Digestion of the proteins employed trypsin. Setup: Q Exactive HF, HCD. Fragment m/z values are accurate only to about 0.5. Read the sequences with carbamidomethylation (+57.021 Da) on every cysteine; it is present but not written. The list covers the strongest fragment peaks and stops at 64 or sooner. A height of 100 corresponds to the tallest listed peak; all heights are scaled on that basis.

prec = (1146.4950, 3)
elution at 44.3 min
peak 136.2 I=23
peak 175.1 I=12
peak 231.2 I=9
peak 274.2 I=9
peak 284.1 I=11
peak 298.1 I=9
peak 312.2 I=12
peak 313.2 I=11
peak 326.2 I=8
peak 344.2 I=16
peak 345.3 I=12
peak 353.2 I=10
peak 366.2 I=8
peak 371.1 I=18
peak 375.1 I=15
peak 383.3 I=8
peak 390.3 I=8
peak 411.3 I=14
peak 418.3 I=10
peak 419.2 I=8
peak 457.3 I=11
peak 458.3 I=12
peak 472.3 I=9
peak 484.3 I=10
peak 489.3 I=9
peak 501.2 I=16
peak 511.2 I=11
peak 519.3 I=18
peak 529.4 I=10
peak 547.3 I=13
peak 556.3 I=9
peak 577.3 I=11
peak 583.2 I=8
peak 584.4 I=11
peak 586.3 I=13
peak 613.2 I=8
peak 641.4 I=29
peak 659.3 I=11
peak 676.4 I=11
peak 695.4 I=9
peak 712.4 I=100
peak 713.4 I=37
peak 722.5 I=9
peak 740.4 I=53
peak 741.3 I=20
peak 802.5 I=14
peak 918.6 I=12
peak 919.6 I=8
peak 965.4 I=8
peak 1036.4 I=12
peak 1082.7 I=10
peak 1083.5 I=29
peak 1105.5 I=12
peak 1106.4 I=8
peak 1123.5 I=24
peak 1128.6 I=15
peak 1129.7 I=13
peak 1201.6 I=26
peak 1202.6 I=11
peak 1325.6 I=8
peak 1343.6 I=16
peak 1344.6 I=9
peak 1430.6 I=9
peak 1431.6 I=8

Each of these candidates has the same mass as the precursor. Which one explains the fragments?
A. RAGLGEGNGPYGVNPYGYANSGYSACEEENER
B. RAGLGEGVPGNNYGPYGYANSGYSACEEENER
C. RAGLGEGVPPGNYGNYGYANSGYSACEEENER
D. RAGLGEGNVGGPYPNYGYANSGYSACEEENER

The answer is C, RAGLGEGVPPGNYGNYGYANSGYSACEEENER. Matched b and y ions by option: 16 for A, 17 for B, 19 for C and 17 for D.

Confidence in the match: 0.99
Fragment assignments: 136.2 imm. Y, 175.1 y1, 274.2 y4++, 418.3 y3, 547.3 y4, 556.3 a6, 584.4 b6, 613.2 a7, 641.4 b7, 659.3 y5-NH3, 676.4 y5, 712.4 a8, 722.5 b8-H2O, 740.4 b8, 741.3 b8 isotope, 918.6 y16++, 965.4 y7, 1036.4 y8, 1105.5 y9-H2O or b12, 1123.5 y9, 1201.6 b24++, 1343.6 y11, 1344.6 y11 isotope, 1430.6 y12, 1431.6 y12 isotope